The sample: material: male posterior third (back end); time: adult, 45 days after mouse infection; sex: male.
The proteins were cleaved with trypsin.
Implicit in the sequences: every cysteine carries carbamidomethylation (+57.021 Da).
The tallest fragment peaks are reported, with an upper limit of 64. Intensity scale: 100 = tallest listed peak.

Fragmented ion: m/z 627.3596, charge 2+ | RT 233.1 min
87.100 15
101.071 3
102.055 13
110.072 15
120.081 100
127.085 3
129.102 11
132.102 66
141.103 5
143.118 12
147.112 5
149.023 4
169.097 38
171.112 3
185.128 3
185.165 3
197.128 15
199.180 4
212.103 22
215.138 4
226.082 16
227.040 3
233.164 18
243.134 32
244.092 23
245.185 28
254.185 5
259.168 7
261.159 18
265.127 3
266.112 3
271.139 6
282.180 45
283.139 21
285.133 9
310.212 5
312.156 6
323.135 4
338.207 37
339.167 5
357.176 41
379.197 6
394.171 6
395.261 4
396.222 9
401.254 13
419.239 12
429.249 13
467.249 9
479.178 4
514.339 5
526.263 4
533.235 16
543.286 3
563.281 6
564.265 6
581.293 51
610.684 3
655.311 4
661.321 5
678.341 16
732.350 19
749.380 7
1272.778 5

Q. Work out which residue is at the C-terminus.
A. Leucine or isoleucine, symbol L/I.

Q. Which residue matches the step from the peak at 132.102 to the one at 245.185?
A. Difference 113.083, in line with leucine or isoleucine (L/I) (residue mass 113.084).

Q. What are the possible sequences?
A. (-17.03)-QILENPALFLI
Confidence in the match: 99%

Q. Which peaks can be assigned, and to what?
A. 132.102 y1; 245.185 y2; 338.207 b3; 467.249 b4; 581.293 b5; 678.341 b6; 749.380 b7; 563.281 b5-H2O; 564.265 b5-NH3; 661.321 b6-NH3; 732.350 b7-NH3; 197.128 a2; 310.212 a3; 141.103 int. PA-CO; 169.097 int. PA; 185.128 int. AL; 212.103 int. NP; 215.138 int. LE-CO; 226.082 int. EN-H2O; 233.164 int. LF-CO; 243.134 int. LE; 244.092 int. EN; 261.159 int. LF; 282.180 int. PAL; 283.139 int. NPA; 339.167 int. LEN-H2O; 357.176 int. LEN; 396.222 int. NPAL; 429.249 int. PALF; 101.071 immonium Q; 102.055 immonium E; 120.081 immonium F

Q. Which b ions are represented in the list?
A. b3, b4, b5, b6 and b7.